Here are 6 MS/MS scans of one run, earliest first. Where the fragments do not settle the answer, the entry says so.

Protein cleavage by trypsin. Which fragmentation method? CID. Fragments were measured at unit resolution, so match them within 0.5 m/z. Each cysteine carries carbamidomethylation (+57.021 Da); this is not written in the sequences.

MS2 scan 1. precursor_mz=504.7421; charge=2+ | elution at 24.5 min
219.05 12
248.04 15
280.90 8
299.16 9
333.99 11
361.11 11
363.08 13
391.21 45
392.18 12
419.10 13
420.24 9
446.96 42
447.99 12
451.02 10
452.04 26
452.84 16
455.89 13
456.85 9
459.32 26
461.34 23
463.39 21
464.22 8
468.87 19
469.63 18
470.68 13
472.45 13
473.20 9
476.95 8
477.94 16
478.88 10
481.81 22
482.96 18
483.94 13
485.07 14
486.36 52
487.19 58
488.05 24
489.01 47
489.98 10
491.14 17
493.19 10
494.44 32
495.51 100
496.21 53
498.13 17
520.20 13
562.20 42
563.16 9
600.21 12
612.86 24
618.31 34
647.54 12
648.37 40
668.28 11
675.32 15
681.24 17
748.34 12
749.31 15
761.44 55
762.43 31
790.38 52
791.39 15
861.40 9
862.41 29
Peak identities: y3 +STR 363.08, y4 +Q 491.14, y5 +A 562.20, y6 +I 675.32, y7 +D 790.38, y8++ +M 461.34, b2 +SM 219.05, b3 +D 333.99, b4 +I 446.96, precursor-H2O++ 495.51, b4 isotope 447.99, y5 isotope 563.16, y7 isotope 791.39
Rank 1: SMDIAQSTR
Match confidence: fairly high
Chemical formula: C39H69N13O16S; Monoisotopic mass: 1007.4706 Da; Bonds covered: 6 of 8; Observed mass: 1007.470 Da

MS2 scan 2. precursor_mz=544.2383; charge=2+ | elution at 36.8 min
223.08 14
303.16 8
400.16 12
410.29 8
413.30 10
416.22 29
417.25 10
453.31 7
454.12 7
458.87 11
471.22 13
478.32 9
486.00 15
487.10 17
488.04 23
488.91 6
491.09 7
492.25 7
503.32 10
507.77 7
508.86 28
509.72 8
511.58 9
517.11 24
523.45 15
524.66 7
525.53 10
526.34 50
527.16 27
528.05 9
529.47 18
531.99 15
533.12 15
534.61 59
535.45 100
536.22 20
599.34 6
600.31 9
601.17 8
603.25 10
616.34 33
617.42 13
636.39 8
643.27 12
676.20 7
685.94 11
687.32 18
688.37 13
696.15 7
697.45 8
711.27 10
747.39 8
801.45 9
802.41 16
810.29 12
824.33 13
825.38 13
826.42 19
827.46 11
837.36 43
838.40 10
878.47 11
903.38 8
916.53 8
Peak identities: y5 603.25, y7 +SF 837.36, b5 600.31, b6 +P 697.45, y4-NH3 471.22, a2 223.08, precursor-H2O++ 535.45, y7 isotope 838.40
Rank 1: SYSFDPSER
Match confidence: low
Observed mass: 1086.462 Da

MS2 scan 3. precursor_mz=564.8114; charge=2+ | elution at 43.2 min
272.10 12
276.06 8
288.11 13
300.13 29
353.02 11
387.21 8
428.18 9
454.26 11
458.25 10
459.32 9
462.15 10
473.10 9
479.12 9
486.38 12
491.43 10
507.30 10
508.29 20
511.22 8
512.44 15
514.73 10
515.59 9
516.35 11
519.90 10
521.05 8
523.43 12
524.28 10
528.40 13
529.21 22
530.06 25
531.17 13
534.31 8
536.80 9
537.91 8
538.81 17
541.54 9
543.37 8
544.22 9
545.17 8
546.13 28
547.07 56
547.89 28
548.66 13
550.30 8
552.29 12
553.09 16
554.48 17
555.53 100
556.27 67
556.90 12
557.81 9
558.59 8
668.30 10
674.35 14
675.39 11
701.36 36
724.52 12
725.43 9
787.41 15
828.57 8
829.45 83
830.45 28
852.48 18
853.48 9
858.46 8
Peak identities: y2 +IR 288.11, y3 +V 387.21, y4 +A 458.25, y6 +NE 701.36, y7 +Q 829.45, b2 +LW 300.13, b3 +Q 428.18, a2 272.10, precursor-H2O++ 555.53, y7 isotope 830.45
Rank 1: LWQNEAVIR
Match confidence: fairly high
Chemical formula: C51H81N15O14; Monoisotopic mass: 1127.6087 Da; Bonds covered: 5 of 8; Observed mass: 1127.608 Da

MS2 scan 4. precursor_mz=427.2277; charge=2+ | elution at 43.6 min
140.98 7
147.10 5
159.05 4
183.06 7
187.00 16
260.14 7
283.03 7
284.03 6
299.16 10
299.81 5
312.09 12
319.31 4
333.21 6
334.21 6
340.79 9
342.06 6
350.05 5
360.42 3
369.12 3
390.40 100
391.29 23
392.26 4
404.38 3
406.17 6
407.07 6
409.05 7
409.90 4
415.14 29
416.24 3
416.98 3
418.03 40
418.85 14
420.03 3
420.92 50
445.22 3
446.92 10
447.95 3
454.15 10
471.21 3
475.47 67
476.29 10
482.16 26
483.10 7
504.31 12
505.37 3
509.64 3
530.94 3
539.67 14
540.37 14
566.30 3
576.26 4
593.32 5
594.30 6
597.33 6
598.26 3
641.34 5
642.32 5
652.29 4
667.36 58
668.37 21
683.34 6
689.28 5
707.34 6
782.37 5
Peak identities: y1 +K 147.10, y2 +I 260.14, y4 +LM 504.31, y5 +Y 667.36, y6 +D 782.37, b2 +AD 187.00, b3 +Y 350.05, b5 +LM 594.30, b6 +I 707.34, b4-H2O 445.22, b5-H2O 576.26, b6-H2O 689.28, a2 159.05, precursor-H2O++ 418.03, y4 isotope 505.37, y5 isotope 668.37
Rank 1: ADYLMIK
Match confidence: fairly high
Chemical formula: C39H64N8O11S; Monoisotopic mass: 852.4415 Da; Bonds covered: 5 of 6; Observed mass: 852.441 Da

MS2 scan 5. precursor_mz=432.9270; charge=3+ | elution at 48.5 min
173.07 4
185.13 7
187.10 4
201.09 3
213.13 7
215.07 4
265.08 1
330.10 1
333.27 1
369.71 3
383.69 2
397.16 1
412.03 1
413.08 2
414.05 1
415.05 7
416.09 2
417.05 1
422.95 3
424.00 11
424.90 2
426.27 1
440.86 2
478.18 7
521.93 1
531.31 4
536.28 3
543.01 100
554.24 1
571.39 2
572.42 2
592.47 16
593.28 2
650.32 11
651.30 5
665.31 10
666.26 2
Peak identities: y5 531.31, y10++ 543.01, y11++ +V 592.47, b2 +IV 213.13, b5-H2O 536.28, a2 185.13
Rank 1: IVGFHVIPSSIK
Match confidence: fairly high
Chemical formula: C62H101N15O15; Monoisotopic mass: 1295.7602 Da; Bonds covered: 3 of 11; Observed mass: 1295.759 Da

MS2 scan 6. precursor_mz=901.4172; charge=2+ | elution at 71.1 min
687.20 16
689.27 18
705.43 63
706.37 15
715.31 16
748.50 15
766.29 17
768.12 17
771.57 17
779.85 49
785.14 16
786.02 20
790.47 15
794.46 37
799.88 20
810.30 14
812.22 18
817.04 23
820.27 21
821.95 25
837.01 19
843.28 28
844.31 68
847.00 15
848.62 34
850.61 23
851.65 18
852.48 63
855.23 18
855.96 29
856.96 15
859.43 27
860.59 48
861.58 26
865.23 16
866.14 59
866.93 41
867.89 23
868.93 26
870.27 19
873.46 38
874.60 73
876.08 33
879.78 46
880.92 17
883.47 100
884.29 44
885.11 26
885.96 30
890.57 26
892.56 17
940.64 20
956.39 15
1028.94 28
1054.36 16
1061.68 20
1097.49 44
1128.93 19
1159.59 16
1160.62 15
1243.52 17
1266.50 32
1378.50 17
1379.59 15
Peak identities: y6 705.43, y7 +F 852.48, y10 +FDE 1243.52, y13++ +SEQ 794.46, y14++ +V 844.31, b9 1097.49, b12 +PLA 1378.50, b6-NH3 689.27, precursor-H2O++ 892.56, b12 isotope 1379.59
Rank 1: DVSEQFDEFPLAYNK
Match confidence: fairly high
Chemical formula: C82H116N18O28; Monoisotopic mass: 1800.8206 Da; Bonds covered: 6 of 14; Observed mass: 1800.820 Da